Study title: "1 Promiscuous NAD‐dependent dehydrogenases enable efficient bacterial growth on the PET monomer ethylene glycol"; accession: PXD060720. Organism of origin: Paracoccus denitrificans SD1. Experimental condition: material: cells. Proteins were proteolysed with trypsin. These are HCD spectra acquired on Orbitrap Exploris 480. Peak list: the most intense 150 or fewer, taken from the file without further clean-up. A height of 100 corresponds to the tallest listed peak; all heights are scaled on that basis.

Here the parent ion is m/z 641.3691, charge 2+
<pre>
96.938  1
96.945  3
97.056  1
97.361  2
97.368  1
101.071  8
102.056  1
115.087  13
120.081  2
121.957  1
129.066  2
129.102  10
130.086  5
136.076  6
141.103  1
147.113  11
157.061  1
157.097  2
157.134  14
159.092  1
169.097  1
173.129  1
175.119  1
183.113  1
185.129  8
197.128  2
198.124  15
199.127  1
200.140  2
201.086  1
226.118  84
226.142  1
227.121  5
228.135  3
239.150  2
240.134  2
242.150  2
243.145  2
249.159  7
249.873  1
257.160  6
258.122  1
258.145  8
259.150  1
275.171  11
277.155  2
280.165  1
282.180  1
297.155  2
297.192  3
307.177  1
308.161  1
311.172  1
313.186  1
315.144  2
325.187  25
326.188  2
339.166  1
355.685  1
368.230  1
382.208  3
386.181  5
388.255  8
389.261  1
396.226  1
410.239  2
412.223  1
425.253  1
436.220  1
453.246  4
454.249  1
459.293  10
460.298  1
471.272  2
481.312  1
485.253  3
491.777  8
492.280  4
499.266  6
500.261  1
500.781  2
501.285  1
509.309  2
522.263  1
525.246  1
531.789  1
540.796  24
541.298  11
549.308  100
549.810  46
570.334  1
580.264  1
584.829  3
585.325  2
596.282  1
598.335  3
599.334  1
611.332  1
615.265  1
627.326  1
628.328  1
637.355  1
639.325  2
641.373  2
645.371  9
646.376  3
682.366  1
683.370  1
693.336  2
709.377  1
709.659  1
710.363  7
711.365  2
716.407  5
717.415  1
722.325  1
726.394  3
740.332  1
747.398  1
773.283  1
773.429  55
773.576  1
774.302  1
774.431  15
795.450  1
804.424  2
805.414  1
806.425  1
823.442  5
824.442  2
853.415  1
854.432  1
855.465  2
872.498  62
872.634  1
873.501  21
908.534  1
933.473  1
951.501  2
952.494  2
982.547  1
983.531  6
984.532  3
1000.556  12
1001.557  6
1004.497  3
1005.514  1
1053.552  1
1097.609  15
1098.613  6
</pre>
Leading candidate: LAPQVGAWALQK
Estimated confidence: 99%
Also possible: n/a
Mods: none
Calculated monoisotopic mass: 1280.7241 Da
Mass error: -0.4 ppm
Explained intensity: 85%
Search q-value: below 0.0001
Source protein: Alanine dehydrogenase (Pden_1729, A1B2T2)
Species: Paracoccus denitrificans
Neutral mass: 1280.724 Da
Fragment assignments: immonium Q at 101.071, int(GA) at 129.066, y1-H2O+ at 129.102, y1-NH3+ at 130.086, int(AP-CO) at 141.103, y1+ at 147.113, int(VG) at 157.097, a2+ at 157.134, immonium W at 159.092, int(AP) at 169.097, b2+ at 185.129, int(PQ-CO) at 198.124, int(PQ-CO) 13C at 199.127, int(QV-CO) at 200.140, int(PQ) at 226.118, int(PQ) 13C at 227.121, int(QV) at 228.135, int(LQ) at 242.150, y2-H2O+ at 257.160, int(AW) at 258.122, y2-NH3+ at 258.145, y2-NH3+ 13C at 259.150, y2+ at 275.171, b3+ at 282.180, int(APQ) at 297.155, int(ALQ) at 313.186, int(GAW) at 315.144, int(PQV) at 325.187, int(PQV) 13C at 326.188, int(PQVG) at 382.208, int(GAWA) at 386.181, y3+ at 388.255, y3+ 13C at 389.261, int(APQV) at 396.226, b4+ at 410.239, int(PQVGA) at 453.246, int(PQVGA) 13C at 454.249, y4+ at 459.293, y4+ 13C at 460.298, a5+ at 481.312, int(WALQ) at 499.266, y9++ at 500.781, y9++ 13C at 501.285, b5+ at 509.309, y10-NH3++ at 540.796, y10-NH3++ 13C at 541.298, y10++ at 549.308, y10++ 13C at 549.810, y11++ at 584.829, y11++ 13C at 585.325, int(PQVGAW) at 639.325, p++ at 641.373, y5+ at 645.371, y5+ 13C at 646.376, y6+ at 716.407, y6+ 13C at 717.415, y7+ at 773.429, y7+ 13C at 774.431, a8+ at 795.450, b8-NH3+ at 806.425, b8+ at 823.442, b8+ 13C at 824.442, y8-NH3+ at 855.465, y8+ at 872.498, y8+ 13C at 873.501, y9-NH3+ at 983.531, y9-NH3+ 13C at 984.532, y9+ at 1000.556, y9+ 13C at 1001.557, y10+ at 1097.609, y10+ 13C at 1098.613